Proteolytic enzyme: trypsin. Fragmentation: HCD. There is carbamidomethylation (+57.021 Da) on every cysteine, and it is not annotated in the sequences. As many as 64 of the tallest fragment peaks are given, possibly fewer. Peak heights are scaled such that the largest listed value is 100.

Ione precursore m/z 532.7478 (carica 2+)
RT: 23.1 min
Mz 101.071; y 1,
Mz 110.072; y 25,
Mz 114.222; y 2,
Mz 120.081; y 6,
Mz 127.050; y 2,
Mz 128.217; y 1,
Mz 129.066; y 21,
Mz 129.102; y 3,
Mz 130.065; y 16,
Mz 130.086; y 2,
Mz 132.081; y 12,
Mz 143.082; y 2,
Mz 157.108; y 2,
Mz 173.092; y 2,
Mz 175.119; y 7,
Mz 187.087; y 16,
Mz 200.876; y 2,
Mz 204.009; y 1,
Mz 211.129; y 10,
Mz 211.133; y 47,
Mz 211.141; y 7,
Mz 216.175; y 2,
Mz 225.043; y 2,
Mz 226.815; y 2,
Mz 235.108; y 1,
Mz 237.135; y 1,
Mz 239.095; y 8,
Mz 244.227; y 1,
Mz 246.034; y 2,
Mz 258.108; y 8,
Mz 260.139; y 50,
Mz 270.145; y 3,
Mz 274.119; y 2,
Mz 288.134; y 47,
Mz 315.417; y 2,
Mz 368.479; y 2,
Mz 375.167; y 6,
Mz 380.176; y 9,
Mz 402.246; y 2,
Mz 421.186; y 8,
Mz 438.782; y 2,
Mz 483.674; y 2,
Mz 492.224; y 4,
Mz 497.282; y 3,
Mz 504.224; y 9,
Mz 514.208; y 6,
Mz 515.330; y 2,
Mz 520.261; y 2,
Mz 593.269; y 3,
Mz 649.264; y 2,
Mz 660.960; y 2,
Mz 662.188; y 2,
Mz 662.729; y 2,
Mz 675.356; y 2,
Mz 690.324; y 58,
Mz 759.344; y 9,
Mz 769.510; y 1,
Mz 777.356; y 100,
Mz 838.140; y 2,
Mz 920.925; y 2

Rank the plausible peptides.
TWSPTACGGK
Confidence: almost certain, 99%

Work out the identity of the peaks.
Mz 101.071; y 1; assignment ?,
Mz 110.072; y 25; assignment ?,
Mz 114.222; y 2; assignment ?,
Mz 120.081; y 6; assignment ?,
Mz 127.050; y 2; assignment ?,
Mz 128.217; y 1; assignment ?,
Mz 129.066; y 21; assignment ?,
Mz 129.102; y 3; assignment y1-18,
Mz 130.065; y 16; assignment ?,
Mz 130.086; y 2; assignment y1-17,
Mz 132.081; y 12; assignment ?,
Mz 143.082; y 2; assignment ?,
Mz 157.108; y 2; assignment ?,
Mz 173.092; y 2; assignment internal TA,
Mz 175.119; y 7; assignment ?,
Mz 187.087; y 16; assignment ?,
Mz 200.876; y 2; assignment ?,
Mz 204.009; y 1; assignment ?,
Mz 211.129; y 10; assignment ?,
Mz 211.133; y 47; assignment ?,
Mz 211.141; y 7; assignment ?,
Mz 216.175; y 2; assignment ?,
Mz 225.043; y 2; assignment ?,
Mz 226.815; y 2; assignment ?,
Mz 235.108; y 1; assignment ?,
Mz 237.135; y 1; assignment ?,
Mz 239.095; y 8; assignment ?,
Mz 244.227; y 1; assignment ?,
Mz 246.034; y 2; assignment ?,
Mz 258.108; y 8; assignment ?,
Mz 260.139; y 50; assignment a2,
Mz 270.145; y 3; assignment internal PTA,
Mz 274.119; y 2; assignment internal WS,
Mz 288.134; y 47; assignment b2,
Mz 315.417; y 2; assignment ?,
Mz 368.479; y 2; assignment ?,
Mz 375.167; y 6; assignment b3,
Mz 380.176; y 9; assignment y8-18^2,
Mz 402.246; y 2; assignment ?,
Mz 421.186; y 8; assignment y4,
Mz 438.782; y 2; assignment ?,
Mz 483.674; y 2; assignment ?,
Mz 492.224; y 4; assignment y5,
Mz 497.282; y 3; assignment ?,
Mz 504.224; y 9; assignment ?,
Mz 514.208; y 6; assignment ?,
Mz 515.330; y 2; assignment ?,
Mz 520.261; y 2; assignment ?,
Mz 593.269; y 3; assignment y6,
Mz 649.264; y 2; assignment ?,
Mz 660.960; y 2; assignment ?,
Mz 662.188; y 2; assignment ?,
Mz 662.729; y 2; assignment ?,
Mz 675.356; y 2; assignment ?,
Mz 690.324; y 58; assignment y7,
Mz 759.344; y 9; assignment y8-18,
Mz 769.510; y 1; assignment ?,
Mz 777.356; y 100; assignment y8,
Mz 838.140; y 2; assignment ?,
Mz 920.925; y 2; assignment ?